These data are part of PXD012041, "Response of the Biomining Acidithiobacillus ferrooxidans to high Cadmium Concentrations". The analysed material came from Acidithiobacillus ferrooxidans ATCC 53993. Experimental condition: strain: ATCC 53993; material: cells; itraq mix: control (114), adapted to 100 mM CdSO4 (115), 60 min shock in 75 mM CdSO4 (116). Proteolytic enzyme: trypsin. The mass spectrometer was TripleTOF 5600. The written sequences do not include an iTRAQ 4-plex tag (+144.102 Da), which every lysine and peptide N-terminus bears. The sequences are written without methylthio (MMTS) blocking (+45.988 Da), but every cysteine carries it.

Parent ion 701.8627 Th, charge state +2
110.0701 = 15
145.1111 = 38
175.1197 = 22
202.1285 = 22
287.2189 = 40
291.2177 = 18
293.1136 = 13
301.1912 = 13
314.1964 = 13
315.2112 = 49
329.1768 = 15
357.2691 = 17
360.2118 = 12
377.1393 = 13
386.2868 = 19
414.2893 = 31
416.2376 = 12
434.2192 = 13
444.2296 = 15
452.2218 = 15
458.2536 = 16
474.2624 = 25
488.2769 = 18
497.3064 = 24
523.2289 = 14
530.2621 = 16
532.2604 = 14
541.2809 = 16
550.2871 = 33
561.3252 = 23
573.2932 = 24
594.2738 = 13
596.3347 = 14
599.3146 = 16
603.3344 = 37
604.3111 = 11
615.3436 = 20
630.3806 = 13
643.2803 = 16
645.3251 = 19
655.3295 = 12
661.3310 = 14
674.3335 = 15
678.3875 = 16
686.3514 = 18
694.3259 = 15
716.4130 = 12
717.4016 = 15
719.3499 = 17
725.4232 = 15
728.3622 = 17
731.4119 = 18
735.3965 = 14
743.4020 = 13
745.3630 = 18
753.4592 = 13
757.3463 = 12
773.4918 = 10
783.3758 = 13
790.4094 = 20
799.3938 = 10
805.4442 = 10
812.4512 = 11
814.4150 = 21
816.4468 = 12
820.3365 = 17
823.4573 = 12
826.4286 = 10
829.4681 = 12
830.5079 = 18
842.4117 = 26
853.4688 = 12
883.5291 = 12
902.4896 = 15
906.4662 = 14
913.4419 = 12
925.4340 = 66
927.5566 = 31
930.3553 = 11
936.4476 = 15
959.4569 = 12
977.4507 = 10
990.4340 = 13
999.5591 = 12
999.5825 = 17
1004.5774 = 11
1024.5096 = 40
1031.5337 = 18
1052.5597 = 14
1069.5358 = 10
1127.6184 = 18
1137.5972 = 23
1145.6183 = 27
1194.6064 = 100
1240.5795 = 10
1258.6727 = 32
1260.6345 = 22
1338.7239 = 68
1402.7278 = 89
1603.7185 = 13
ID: GIVM[Oxidation]YEFLDR
Chance of being right: 85%
Could also be: anything else - 15%
Modifications: oxidation on M4; Monoisotopic mass: 1401.7084 Da; Explained intensity: 22%; Backbone bonds with an ion: 5 of 9; Protein match: Large ribosomal subunit protein uL5 (rplE, A0A2W1K7E4); Protein positions: 94-103; Taxon: Acidithiobacillus ferrooxidans
Peaks accounted for: 145.1111 intact tag; 175.1197 y_1; 202.1285 b_1; 287.2189 a_2; 315.2112 b_2; 386.2868 a_3; 414.2893 b_3; 561.3252 b_4; 661.3310 y_5-H2O; 842.4117 y_6; 1024.5096 y_8-CH4SO; 1137.5972 y_9-CH4SO; 1402.7278 parent